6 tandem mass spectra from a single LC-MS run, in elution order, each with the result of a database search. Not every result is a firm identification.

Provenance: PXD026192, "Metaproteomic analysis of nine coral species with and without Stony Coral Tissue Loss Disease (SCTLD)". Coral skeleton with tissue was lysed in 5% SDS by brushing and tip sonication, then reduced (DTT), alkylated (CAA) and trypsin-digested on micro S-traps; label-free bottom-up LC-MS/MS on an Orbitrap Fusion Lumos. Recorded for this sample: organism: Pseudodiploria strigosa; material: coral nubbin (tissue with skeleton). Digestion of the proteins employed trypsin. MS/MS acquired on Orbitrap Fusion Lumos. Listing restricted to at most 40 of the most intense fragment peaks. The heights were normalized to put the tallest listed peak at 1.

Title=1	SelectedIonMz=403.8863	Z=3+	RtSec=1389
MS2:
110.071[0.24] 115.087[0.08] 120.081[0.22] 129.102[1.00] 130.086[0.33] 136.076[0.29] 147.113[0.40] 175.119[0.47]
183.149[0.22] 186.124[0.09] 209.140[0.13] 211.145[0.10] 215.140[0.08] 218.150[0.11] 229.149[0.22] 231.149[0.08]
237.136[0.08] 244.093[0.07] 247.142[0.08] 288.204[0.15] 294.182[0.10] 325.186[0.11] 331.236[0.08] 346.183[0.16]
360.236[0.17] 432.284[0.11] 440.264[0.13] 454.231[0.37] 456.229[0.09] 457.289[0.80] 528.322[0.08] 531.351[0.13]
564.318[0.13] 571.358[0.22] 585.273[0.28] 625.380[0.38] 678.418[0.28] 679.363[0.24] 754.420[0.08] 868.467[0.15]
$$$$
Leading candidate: MPINEPAPGKR (0.99)
Explained intensity: 39%; Cleavages seen: 7 of 10; Measured neutral mass: 1208.637 Da
What each peak is: {"457.29": "y4", "175.12": "y1", "625.38": "y6", "454.23": "int. PINE", "585.27": "b5", "229.15": "y4^2+", "360.24": "y3", "868.47": "y8", "440.26": "y4-NH3", "325.19": "int. PIN", "456.23": "b4", "754.42": "y7", "528.32": "y5"}

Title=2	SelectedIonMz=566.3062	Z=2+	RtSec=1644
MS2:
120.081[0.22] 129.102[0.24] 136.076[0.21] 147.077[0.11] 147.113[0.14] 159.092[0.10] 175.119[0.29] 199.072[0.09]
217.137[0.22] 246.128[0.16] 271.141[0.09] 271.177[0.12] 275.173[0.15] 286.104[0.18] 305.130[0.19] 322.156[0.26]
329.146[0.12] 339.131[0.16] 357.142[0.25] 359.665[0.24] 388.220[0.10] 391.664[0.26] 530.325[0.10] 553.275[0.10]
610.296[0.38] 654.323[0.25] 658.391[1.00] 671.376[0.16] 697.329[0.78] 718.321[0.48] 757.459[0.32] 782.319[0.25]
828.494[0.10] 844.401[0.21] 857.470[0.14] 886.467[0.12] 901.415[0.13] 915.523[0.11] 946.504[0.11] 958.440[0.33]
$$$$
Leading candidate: ESSAVGAAALGAK (0.99)
Explained intensity: 31%; Cleavages seen: 7 of 12; Measured neutral mass: 1130.598 Da
What each peak is: {"658.39": "y8", "757.46": "y9", "357.14": "b4-H2O", "129.10": "y1-H2O", "286.10": "b3-H2O", "275.17": "y3", "147.11": "y1", "915.52": "y11", "530.33": "y6", "828.49": "y10", "199.07": "b2-H2O", "271.14": "int. GAAA"}

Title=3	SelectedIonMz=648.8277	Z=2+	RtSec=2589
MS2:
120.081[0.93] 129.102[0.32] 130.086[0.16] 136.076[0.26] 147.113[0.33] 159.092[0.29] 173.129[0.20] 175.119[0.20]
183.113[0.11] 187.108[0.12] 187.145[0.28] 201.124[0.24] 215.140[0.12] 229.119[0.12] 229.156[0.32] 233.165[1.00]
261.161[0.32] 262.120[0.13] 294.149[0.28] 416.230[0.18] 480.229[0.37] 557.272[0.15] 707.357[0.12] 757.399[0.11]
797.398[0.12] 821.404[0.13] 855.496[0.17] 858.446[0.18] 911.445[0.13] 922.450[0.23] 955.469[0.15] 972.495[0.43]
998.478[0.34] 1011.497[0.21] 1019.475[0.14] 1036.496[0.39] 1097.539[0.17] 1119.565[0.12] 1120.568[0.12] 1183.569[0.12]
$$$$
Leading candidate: IFNTNNLWM(+15.99)K (0.99)
Explained intensity: 65%; Cleavages seen: 8 of 9; Measured neutral mass: 1295.641 Da
What each peak is: {"233.17": "a2", "120.08": "imm(F)", "972.50": "y8-CH4SO", "1036.50": "y8", "480.23": "y3", "147.11": "y1", "261.16": "b2", "129.10": "y1-H2O", "159.09": "imm(W)", "294.15": "y2", "922.45": "y7", "416.23": "y3-CH4SO", "858.45": "y7-CH4SO", "130.09": "y1-NH3", "1019.48": "y8-NH3", "821.40": "y6", "262.12": "int. FN", "707.36": "y5", "1183.57": "y9", "1119.57": "y9-CH4SO", "1120.57": "y9-CH4SO isotope", "757.40": "y6-CH4SO"}

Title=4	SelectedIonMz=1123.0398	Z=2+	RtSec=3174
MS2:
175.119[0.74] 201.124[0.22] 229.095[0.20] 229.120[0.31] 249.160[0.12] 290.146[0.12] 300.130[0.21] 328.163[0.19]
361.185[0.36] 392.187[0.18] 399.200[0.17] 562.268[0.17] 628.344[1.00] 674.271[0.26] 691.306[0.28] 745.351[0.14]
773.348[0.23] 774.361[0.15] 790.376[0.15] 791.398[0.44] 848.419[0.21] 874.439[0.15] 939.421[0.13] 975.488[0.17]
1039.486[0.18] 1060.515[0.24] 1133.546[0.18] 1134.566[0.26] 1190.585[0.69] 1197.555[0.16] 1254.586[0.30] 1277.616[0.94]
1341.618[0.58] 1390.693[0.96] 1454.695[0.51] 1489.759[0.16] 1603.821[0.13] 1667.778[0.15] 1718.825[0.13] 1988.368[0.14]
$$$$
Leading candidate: DLYANNVLSGGTTM(+15.99)YPGIADR selected as M+1 (0.90)
Explained intensity: 85%; Cleavages seen: 14 of 20; Measured neutral mass: 2244.065 Da (M+1 peak)
What each peak is: {"628.34": "y6", "1390.69": "y14-CH4SO", "1277.62": "y13-CH4SO", "175.12": "y1", "1190.59": "y12-CH4SO", "1341.62": "y13", "1454.70": "y14", "791.40": "y7", "361.19": "y3", "229.12": "b2", "1254.59": "y12", "691.31": "b6", "674.27": "b6-NH3", "773.35": "b7-NH3", "201.12": "a2", "300.13": "int. ANN", "229.10": "int. NN", "328.16": "int. NNV", "1039.49": "y9", "392.19": "b3", "975.49": "y9-CH4SO", "562.27": "y10-NH3^2+", "399.20": "int. ANNV", "1489.76": "y15-CH4SO", "1197.56": "y11", "874.44": "y8-CH4SO", "1667.78": "y16", "790.38": "b7", "290.15": "y2"}

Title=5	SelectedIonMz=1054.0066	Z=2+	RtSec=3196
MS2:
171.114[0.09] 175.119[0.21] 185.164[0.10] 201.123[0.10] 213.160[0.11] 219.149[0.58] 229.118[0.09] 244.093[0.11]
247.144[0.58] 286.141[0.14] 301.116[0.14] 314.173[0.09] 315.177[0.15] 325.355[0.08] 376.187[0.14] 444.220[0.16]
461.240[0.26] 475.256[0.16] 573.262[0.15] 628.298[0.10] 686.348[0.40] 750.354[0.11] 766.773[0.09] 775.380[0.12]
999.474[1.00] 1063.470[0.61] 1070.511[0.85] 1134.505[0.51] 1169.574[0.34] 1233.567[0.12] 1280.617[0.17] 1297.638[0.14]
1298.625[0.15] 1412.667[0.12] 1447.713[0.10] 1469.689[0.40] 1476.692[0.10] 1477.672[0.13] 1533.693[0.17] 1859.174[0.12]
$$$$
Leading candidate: FVVDLGDQVAPTDIEEGM(+15.99)R (0.99)
Explained intensity: 79%; Cleavages seen: 9 of 18; Measured neutral mass: 2105.999 Da
What each peak is: {"999.47": "y9-CH4SO", "1070.51": "y10-CH4SO", "1063.47": "y9", "247.14": "b2", "219.15": "a2", "1134.51": "y10", "686.35": "y6-CH4SO", "1469.69": "y14-CH4SO", "1169.57": "y11-CH4SO", "461.24": "b4", "175.12": "y1", "1533.69": "y14", "444.22": "y4-CH4SO", "315.18": "y3-CH4SO", "573.26": "y5-CH4SO", "1297.64": "y12-CH4SO", "286.14": "int. DLG", "301.12": "int. GDQ", "1233.57": "y11", "1412.67": "y13-CH4SO", "750.35": "y6", "1476.69": "y13", "314.17": "int. VVD"}

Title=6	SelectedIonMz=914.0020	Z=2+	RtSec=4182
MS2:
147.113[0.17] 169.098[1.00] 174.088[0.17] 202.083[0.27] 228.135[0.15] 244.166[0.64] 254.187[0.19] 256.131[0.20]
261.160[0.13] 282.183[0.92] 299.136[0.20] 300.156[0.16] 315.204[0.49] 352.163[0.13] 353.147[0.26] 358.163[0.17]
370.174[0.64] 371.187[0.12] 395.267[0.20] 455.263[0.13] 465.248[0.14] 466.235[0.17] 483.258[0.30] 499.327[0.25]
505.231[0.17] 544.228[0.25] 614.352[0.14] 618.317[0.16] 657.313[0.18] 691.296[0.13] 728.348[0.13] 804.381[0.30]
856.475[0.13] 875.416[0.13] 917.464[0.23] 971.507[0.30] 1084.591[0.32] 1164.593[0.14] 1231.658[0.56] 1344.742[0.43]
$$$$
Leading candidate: NSPAIIFIDEIDAIAPK (0.80); NSPAILFIDEIDAIAPK (0.20)
Mass alone cannot separate the I and L versions.
Measured neutral mass: 1825.989 Da
What each peak is (top candidate): {"169.10": "int. PA", "282.18": "int. PAI", "244.17": "y2", "370.17": "b4", "1231.66": "y11", "315.20": "y3", "1344.74": "y12", "1084.59": "y10", "483.26": "b5", "202.08": "b2", "353.15": "b4-NH3", "499.33": "y5", "395.27": "int. PAII", "299.14": "b3", "256.13": "int. SPA", "466.24": "b5-NH3", "147.11": "y1", "174.09": "a2", "505.23": "int. FIDE", "358.16": "int. IDE", "300.16": "int. IDA", "465.25": "b5-H2O", "614.35": "y6", "261.16": "int. IF", "455.26": "a5", "352.16": "b4-H2O", "856.48": "y8"}